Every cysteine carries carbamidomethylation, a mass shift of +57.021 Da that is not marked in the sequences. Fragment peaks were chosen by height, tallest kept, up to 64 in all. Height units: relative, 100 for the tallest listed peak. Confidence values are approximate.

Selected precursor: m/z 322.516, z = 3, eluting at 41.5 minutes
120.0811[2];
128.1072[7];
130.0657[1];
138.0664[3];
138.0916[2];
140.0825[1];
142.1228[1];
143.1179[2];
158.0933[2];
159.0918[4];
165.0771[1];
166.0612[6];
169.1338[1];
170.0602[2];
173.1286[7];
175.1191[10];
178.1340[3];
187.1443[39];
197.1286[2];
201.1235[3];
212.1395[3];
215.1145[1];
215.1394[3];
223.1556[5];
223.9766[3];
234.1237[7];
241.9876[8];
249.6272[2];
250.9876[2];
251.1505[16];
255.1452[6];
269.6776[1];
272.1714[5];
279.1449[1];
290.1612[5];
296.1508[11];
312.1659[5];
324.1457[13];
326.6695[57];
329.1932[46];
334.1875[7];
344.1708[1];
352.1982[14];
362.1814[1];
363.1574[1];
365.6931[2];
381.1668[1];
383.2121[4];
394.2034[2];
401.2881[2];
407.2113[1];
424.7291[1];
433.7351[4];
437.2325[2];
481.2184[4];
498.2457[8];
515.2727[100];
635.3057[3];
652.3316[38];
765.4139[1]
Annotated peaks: 158.0933 -> y1-NH3; 159.0918 -> Imm-W; 173.1286 -> a2; 175.1191 -> y1; 187.1443 -> internal TL-CO; 197.1286 -> internal TL-H2O; 201.1235 -> b2; 215.1394 -> internal TL; 223.1556 -> internal LH-CO; 249.6272 -> y4-NH3²⁺; 251.1505 -> internal LH; 255.1452 -> y2-NH3; 272.1714 -> y2; 296.1508 -> internal HW-CO; 312.1659 -> y3-NH3; 324.1457 -> internal HW; 326.6695 -> y5²⁺; 329.1932 -> y3; 334.1875 -> internal TLH-H2O; 352.1982 -> internal TLH; 381.1668 -> internal HWG; 383.2121 -> y6²⁺; 424.7291 -> y7-H2O²⁺; 433.7351 -> y7²⁺; 437.2325 -> internal LHW; 498.2457 -> y4-NH3; 515.2727 -> y4; 635.3057 -> y5-NH3; 652.3316 -> y5; 765.4139 -> y6
Candidate peptides:
  VTLHWGPR	0.99
Mods: none
Calculated mass: 964.5243 Da
Explained intensity: 84%
Cleavages seen: 7 of 7
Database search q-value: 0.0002
Neutral mass: 964.526 Da

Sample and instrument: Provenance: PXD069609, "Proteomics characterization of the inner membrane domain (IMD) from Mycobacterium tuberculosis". Sample from Mycobacterium tuberculosis TBR27. Peptides were generated by digestion with trypsin. Note that the instrument was Q Exactive.